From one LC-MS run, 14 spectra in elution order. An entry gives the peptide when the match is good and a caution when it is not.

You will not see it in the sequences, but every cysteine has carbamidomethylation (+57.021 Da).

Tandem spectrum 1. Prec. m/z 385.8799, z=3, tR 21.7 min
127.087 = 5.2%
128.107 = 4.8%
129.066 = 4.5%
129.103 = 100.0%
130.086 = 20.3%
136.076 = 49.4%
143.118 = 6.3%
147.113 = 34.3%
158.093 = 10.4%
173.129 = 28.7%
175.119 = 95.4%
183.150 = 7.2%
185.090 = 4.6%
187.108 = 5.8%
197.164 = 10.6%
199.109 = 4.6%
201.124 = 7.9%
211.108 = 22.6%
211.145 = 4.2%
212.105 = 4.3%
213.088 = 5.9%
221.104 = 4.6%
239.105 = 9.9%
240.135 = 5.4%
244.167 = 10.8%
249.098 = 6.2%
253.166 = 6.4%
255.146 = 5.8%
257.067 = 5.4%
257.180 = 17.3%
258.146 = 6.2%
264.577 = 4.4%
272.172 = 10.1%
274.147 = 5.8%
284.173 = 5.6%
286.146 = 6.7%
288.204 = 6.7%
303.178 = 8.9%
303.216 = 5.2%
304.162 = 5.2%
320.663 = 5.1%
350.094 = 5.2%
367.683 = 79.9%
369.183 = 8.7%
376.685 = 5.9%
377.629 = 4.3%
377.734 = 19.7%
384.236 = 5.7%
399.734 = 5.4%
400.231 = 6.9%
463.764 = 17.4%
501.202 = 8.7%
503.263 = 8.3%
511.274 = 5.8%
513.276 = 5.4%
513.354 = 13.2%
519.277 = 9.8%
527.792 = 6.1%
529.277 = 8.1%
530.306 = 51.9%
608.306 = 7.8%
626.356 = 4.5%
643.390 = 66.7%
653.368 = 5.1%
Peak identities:
175.119 y1
303.178 y2
529.277 y4
399.734 y6^2
463.764 y7^2
527.792 y8^2
158.093 y1-NH3
519.277 y8-NH3^2
212.105 b2-H2O
213.088 b2-NH3
Call: TQQLRPEQR
Conf.: 95%
Other candidates: none
Monoisotopic mass: 1154.6156 Da; Bonds covered: 6 of 8; Observed mass: 1154.618 Da

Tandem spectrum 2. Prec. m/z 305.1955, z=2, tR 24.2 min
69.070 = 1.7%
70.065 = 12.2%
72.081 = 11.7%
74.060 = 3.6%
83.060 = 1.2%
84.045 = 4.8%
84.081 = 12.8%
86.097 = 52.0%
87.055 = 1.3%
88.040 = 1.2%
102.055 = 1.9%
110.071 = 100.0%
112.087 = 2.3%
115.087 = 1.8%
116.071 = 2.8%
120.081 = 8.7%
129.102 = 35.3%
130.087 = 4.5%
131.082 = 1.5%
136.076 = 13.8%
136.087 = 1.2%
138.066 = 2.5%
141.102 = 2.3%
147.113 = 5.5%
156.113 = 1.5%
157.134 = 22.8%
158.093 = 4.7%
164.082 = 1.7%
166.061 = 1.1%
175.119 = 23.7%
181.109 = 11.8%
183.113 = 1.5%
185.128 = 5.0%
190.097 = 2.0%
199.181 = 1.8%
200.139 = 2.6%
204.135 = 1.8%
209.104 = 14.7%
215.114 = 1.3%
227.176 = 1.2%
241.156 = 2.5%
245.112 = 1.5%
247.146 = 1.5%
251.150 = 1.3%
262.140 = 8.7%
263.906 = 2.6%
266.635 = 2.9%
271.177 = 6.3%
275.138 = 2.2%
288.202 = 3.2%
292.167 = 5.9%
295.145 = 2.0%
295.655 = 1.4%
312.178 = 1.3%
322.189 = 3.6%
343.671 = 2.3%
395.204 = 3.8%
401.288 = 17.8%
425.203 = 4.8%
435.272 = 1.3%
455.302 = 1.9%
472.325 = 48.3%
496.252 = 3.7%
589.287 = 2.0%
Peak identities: none made
Call: no reliable match
Observed mass: 608.376 Da

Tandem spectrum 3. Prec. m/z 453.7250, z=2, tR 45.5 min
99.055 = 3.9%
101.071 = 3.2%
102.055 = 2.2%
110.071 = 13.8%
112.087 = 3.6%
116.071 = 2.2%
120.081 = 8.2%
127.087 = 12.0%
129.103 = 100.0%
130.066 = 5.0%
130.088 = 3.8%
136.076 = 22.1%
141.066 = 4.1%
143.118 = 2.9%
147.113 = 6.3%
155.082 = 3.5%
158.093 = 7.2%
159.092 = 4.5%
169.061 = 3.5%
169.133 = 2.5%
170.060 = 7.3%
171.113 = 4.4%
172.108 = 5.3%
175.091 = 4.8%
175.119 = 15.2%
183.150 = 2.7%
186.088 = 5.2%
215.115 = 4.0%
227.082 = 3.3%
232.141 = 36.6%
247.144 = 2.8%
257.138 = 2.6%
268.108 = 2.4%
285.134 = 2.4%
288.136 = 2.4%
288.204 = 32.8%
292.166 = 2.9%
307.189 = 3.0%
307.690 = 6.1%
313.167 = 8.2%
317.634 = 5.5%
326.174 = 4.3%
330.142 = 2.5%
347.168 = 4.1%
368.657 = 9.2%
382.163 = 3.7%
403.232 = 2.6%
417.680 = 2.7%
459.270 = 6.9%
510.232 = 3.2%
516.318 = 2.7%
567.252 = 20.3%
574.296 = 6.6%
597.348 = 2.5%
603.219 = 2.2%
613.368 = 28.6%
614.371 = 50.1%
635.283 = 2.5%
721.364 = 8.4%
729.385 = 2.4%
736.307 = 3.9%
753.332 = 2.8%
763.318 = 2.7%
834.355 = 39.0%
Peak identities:
175.119 y1
232.141 y2
459.270 y4
574.296 y5
721.364 y6
186.088 b2
215.115 y2-NH3
169.061 b2-NH3
158.093 a2
112.087 imm R-NH3
120.081 imm F
Call: ANFDNLGR
Conf.: 85%
Other candidates: none
Monoisotopic mass: 905.4355 Da; Bonds covered: 5 of 7; Species: Bombyx mori; Observed mass: 905.435 Da

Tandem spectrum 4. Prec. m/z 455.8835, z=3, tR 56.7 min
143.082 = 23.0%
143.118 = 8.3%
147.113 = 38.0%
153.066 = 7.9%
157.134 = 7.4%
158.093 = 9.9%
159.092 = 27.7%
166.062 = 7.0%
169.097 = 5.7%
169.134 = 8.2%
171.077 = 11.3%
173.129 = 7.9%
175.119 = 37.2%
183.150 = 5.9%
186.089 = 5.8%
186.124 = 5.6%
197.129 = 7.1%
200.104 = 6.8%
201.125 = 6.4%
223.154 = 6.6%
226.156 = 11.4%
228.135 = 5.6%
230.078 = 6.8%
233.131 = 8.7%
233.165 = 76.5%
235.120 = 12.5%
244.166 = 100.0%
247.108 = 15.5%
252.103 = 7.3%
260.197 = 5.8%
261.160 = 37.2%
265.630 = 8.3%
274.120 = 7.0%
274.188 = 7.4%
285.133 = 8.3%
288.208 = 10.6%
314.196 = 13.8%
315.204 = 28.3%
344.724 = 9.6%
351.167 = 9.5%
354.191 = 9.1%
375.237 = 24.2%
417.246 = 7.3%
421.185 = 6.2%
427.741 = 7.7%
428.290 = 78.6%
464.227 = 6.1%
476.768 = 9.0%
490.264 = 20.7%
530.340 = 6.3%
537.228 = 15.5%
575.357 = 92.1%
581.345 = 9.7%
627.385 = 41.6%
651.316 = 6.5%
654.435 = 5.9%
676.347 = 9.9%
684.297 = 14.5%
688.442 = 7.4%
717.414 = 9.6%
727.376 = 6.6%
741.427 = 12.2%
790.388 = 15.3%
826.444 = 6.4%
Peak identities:
175.119 y1
274.188 y2
375.237 y3
490.264 y4
676.347 y5
790.388 y6
464.227 y7^2
158.093 y1-NH3
274.120 b2-H2O
421.185 b3-H2O
159.092 imm W
Call: QYFHNWDTVR
Conf.: 99%
Other candidates: none
Monoisotopic mass: 1364.6262 Da; Bonds covered: 7 of 9; Species: Bombyx mori; Observed mass: 1364.629 Da

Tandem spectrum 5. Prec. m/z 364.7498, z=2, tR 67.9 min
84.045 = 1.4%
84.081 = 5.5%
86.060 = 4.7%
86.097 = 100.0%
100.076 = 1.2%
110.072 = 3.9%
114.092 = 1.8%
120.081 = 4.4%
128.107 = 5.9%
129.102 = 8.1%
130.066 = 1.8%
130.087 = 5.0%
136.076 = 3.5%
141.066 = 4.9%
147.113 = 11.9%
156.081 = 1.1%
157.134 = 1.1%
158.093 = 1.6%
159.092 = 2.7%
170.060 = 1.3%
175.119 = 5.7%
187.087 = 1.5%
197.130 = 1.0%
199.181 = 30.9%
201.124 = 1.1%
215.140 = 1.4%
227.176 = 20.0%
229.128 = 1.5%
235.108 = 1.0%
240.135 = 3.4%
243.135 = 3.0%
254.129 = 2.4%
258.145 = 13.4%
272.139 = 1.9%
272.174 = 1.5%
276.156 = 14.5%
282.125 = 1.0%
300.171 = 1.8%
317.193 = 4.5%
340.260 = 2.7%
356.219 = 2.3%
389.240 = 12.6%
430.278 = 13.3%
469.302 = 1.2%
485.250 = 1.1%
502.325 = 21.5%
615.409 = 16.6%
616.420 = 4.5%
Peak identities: none made
Call: no confident match
Observed mass: 727.485 Da

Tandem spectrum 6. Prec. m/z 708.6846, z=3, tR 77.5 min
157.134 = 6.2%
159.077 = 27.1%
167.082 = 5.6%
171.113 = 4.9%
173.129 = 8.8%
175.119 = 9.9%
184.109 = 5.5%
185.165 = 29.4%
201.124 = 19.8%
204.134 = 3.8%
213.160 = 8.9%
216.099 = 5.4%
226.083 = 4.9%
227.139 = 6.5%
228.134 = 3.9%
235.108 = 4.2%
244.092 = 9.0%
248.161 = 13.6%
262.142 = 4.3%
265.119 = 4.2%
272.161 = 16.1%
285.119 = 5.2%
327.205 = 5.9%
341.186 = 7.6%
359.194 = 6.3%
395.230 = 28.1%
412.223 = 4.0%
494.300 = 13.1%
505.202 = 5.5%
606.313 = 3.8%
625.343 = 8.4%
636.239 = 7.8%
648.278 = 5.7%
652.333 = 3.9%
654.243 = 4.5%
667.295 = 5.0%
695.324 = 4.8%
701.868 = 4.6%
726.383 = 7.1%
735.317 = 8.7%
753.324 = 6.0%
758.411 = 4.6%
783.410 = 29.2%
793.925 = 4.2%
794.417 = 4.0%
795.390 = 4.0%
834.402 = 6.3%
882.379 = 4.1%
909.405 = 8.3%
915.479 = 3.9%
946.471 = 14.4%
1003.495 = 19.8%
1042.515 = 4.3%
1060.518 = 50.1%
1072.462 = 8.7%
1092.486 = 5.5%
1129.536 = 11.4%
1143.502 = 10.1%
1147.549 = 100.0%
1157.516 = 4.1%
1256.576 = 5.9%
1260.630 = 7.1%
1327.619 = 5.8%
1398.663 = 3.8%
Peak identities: none made
Call: no peptide assigned
Observed mass: 2123.032 Da

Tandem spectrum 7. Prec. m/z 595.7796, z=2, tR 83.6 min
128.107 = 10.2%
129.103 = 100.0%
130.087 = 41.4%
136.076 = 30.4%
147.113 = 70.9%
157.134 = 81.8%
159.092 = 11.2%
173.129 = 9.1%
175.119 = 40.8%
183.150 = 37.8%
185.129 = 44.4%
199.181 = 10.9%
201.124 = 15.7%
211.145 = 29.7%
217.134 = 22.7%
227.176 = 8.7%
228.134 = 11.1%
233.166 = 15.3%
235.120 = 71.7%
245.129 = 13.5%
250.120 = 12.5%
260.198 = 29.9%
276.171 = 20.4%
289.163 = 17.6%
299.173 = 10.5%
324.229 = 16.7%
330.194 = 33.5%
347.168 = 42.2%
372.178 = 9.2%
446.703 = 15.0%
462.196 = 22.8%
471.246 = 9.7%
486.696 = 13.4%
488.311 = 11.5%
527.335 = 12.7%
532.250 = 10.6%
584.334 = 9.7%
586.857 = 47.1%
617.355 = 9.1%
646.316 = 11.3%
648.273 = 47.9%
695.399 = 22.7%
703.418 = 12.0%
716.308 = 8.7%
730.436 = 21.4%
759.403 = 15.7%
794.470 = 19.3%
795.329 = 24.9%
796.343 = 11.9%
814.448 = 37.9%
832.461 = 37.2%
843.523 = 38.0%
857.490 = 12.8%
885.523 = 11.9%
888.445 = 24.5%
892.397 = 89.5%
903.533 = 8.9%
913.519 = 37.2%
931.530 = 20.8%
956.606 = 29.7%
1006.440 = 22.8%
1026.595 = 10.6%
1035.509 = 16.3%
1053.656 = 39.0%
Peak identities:
175.119 y1
347.168 y3
462.196 y4
648.273 y5
892.397 y7
446.703 y7^2
1006.440 y8
185.129 b2
299.173 b3
157.134 a2
159.092 imm W
Call: ALNPFWDGDR
Conf.: 90%
Other candidates: none
Monoisotopic mass: 1189.5516 Da; Bonds covered: 6 of 9; Observed mass: 1189.545 Da
Probable second peptide in the scan: HPLLLEEVIK (2+, m/z 595.86): y1 147.113, b2 235.120, y2 260.198, y4 488.311, y5 617.355, b6 703.418, y6 730.436, b7 832.461, y7 843.523, b8 931.530, y8 956.606, y9 1053.656

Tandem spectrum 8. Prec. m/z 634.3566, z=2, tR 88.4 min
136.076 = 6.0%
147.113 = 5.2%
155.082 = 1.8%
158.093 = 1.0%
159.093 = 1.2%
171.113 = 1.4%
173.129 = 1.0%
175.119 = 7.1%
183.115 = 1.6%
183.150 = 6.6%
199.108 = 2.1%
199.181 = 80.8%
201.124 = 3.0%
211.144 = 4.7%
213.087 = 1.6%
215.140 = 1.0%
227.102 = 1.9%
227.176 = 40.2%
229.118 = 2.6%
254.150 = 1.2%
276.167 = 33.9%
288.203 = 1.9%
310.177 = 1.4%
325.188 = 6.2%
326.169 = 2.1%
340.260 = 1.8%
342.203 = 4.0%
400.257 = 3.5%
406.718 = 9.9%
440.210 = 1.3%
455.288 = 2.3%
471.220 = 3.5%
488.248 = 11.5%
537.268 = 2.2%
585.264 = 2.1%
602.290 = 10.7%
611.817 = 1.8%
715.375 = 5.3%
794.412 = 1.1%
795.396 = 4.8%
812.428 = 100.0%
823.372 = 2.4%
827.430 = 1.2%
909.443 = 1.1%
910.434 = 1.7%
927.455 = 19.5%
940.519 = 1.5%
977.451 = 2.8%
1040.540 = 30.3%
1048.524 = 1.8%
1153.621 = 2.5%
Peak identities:
175.119 y1
276.167 y2
488.248 y4
602.290 y5
715.375 y6
812.428 y7
406.718 y7^2
927.455 y8
1040.540 y9
1153.621 y10
227.176 b2
340.260 b3
455.288 b4
158.093 y1-NH3
471.220 y4-NH3
585.264 y5-NH3
794.412 y7-H2O
795.396 y7-NH3
909.443 y8-H2O
910.434 y8-NH3
199.181 a2
183.150 int(PL-CO)
201.124 int(LD-CO)
211.144 int(PL)
213.087 int(DP)
229.118 int(LD)
325.188 int(PLN)
326.169 int(LDP)
342.203 int(ILD)
537.268 int(PLNPD)
Call: IILDPLNPDTR selected as M+1
Conf.: 90%
Other candidates: none
Monoisotopic mass: 1265.6980 Da; Bonds covered: 9 of 10; Observed mass: 1266.699 Da (M+1 peak)

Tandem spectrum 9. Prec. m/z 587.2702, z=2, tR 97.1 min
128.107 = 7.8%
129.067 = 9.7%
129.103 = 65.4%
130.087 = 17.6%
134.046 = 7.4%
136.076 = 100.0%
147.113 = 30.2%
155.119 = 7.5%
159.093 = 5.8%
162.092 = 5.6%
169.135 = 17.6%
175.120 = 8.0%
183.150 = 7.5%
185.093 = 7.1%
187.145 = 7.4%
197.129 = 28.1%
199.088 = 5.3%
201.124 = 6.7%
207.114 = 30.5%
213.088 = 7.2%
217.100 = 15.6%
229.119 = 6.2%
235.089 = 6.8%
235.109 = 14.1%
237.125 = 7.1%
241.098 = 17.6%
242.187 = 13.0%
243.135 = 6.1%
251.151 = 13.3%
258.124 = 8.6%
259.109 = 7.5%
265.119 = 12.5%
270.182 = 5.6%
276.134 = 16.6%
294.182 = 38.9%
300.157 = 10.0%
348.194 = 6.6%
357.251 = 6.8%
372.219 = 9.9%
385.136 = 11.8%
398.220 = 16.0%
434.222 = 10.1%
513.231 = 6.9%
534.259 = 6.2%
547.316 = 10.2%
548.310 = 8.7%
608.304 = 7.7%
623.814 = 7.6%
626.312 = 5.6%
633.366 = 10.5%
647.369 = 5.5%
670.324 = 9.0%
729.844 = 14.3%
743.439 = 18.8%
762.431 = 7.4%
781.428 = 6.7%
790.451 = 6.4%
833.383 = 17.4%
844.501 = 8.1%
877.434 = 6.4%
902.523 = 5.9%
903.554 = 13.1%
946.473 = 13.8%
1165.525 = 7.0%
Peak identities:
134.046 y1
235.109 b2
348.194 b3
534.259 b5
217.100 b2-H2O
207.114 a2
300.157 int(IAD)
136.076 imm Y
Call: SFIADIEYTD
Conf.: 70%
Other candidates: none
Observed mass: 1172.526 Da

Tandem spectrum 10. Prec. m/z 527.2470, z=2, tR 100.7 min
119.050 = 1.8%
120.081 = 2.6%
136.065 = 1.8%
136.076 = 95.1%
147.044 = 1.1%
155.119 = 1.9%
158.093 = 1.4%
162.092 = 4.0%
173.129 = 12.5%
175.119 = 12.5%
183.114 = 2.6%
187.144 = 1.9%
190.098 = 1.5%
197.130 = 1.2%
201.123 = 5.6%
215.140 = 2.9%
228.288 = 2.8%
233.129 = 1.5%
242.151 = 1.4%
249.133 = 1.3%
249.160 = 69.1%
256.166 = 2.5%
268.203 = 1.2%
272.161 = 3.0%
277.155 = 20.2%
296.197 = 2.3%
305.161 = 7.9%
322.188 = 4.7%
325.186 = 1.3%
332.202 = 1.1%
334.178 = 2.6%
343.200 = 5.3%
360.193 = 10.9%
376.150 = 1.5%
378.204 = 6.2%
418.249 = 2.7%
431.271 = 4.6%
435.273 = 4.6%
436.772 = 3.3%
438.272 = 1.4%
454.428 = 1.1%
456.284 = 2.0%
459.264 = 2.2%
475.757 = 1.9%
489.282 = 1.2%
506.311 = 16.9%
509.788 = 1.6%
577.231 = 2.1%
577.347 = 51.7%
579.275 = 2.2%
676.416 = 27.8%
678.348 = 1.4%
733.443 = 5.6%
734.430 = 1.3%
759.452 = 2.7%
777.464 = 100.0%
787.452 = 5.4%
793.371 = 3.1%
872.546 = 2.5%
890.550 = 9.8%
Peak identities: none made
Call: unidentified
Observed mass: 1052.479 Da
Some peaks fit a peptide that may have been co-isolated: YLTVAAIFR (2+, m/z 527.31): y1 175.119, b2 277.155, y2 322.188, b3 378.204, y3 435.273, y4 506.311, y5 577.347, y6 676.416, y7 777.464, y8 890.550

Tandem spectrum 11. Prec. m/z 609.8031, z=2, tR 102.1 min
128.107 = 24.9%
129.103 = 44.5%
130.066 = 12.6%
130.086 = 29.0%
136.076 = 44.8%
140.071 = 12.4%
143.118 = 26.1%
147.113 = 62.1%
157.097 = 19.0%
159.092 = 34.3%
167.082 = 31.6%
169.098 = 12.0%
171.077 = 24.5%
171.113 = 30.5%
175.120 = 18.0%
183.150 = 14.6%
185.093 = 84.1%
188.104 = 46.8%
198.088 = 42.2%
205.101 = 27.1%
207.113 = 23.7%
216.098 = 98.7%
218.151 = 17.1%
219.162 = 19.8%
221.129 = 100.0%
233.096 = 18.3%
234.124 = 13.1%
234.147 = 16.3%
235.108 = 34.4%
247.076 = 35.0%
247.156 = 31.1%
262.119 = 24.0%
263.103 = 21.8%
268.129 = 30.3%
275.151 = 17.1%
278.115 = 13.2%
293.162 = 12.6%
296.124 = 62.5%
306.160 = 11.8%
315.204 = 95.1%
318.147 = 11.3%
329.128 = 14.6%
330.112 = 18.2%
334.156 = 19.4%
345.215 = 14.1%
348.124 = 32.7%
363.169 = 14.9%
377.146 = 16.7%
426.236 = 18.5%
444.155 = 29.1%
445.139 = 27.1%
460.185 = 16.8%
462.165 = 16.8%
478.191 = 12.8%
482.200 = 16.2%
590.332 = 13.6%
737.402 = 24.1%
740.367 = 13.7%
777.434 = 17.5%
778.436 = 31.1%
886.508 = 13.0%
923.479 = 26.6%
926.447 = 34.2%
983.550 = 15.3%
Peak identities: none made
Call: none found
Observed mass: 1217.592 Da

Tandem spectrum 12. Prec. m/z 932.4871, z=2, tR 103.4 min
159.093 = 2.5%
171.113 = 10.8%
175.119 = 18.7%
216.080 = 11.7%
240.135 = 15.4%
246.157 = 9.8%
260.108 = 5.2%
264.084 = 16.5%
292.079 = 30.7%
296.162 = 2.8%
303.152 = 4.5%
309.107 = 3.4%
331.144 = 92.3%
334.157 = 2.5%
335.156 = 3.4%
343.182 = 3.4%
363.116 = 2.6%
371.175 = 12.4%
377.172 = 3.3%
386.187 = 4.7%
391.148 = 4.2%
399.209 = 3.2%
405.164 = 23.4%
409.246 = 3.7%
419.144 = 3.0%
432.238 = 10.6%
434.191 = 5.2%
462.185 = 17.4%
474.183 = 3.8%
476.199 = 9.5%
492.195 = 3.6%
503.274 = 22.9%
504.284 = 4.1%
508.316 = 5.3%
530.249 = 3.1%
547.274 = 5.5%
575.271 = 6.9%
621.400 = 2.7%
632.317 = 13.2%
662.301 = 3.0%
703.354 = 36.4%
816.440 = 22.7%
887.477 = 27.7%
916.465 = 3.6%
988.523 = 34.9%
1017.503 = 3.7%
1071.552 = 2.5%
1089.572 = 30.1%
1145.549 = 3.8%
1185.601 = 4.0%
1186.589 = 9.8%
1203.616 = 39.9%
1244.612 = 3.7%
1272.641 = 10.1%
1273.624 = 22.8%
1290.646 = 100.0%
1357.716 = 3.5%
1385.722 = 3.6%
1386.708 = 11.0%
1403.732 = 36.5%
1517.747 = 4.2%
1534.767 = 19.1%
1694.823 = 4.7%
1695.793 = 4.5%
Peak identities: none made
Call: unidentified
Observed mass: 1862.960 Da
Some peaks fit a peptide that may have been co-isolated: AVCMLSNTTAIAEAWAR (2+, m/z 932.96): b2 171.113, y1 175.119, y2 246.157, b3 331.144, y3 432.238, b4 462.185, y4 503.274, b5 575.271, y5 632.317, b6 662.301, y6 703.354, y7 816.440, y8 887.477, y9 988.523, y10 1089.572, y11 1203.616, y12 1290.646, y13 1403.732, y14 1534.767

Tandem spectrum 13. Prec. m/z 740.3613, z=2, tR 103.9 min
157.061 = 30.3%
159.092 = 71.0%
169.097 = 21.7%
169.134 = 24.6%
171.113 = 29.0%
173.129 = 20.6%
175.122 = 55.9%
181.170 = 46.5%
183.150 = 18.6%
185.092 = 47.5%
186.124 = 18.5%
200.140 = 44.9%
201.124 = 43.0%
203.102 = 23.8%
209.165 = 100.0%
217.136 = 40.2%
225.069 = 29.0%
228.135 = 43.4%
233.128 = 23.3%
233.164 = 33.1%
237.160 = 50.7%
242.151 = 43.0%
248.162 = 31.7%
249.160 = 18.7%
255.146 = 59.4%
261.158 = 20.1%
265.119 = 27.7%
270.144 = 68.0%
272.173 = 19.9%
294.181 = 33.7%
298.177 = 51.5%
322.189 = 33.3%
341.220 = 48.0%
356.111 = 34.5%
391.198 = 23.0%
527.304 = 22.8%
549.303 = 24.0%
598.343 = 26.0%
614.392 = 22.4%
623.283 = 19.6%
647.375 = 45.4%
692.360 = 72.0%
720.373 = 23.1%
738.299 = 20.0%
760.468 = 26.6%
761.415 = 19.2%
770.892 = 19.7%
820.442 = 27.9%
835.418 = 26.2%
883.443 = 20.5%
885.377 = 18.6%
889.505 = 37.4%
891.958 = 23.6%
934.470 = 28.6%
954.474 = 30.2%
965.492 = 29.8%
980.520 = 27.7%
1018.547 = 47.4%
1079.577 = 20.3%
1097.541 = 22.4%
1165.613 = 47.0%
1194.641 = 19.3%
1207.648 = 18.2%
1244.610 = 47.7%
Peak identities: none made
Call: unassigned
Observed mass: 1478.708 Da

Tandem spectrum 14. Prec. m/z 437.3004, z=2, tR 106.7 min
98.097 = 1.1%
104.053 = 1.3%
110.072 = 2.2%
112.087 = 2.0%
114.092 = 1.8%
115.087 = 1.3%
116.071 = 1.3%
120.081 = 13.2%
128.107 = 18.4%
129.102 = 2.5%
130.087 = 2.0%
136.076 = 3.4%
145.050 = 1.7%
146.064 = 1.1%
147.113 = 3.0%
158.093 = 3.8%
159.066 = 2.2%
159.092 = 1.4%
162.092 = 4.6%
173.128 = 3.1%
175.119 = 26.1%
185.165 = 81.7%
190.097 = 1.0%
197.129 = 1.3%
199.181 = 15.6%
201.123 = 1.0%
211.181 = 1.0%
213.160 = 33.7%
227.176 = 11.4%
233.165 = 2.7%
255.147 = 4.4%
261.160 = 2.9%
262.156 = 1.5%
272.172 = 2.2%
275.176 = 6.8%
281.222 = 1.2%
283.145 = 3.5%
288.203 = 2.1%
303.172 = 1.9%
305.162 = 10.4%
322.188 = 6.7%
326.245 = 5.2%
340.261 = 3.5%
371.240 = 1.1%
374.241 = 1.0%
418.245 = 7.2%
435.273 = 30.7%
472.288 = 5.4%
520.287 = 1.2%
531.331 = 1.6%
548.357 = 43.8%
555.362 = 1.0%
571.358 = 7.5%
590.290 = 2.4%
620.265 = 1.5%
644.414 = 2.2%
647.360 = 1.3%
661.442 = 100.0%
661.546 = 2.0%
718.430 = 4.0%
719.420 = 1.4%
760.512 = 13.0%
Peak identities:
175.119 y1
322.188 y2
435.273 y3
548.357 y4
661.442 y5
760.512 y6
213.160 b2
326.245 b3
158.093 y1-NH3
305.162 y2-NH3
418.245 y3-NH3
531.331 y4-NH3
644.414 y5-NH3
185.165 a2
199.181 int(II-CO)
227.176 int(II)
233.165 int(LF-CO)
261.160 int(LF)
340.261 int(IIL)
112.087 imm R-NH3
120.081 imm F
Call: LVIILFR
Conf.: 95%
Other candidates: none
Monoisotopic mass: 872.5848 Da; Bonds covered: 6 of 6; Species: Bombyx mori; Observed mass: 872.586 Da

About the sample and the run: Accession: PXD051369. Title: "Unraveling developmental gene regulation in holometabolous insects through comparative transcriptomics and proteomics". Taxon: Bombyx mori. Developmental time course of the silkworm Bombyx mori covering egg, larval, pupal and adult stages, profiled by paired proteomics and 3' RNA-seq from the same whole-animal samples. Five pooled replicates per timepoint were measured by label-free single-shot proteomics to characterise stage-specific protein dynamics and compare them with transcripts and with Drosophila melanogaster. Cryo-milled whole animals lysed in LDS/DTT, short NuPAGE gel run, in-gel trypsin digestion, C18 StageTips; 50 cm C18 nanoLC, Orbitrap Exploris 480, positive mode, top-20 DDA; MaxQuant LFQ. Recorded for this sample: material: whole animal; time: pupa, day 3 post-pupation; stage: pupa. Digestion was done with trypsin. MS2 spectra: HCD, acquired on Orbitrap Exploris 480.